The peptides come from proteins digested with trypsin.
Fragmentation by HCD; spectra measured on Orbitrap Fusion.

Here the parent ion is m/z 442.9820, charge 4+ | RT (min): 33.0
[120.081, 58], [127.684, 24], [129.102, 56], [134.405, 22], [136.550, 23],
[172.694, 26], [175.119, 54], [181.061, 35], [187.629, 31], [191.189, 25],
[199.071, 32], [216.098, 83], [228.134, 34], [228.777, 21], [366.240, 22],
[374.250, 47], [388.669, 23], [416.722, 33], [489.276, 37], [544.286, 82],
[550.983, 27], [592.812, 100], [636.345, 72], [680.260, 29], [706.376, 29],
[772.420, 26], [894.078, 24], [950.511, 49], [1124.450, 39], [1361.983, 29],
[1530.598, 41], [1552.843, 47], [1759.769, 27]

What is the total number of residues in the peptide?
The peptide has 16 residues.

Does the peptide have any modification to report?
Nope.

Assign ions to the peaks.
592.812	y10++
216.098	b2
544.286	y9++
636.345	y5
120.081	Imm-F
175.119	y1
950.511	y8
374.250	y3
489.276	y4
228.134	int LN
199.071	b2-NH3
187.629	y3++
706.376	y12++

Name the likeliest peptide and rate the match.
1. SQAALNPHNTVFDAKR, 0.99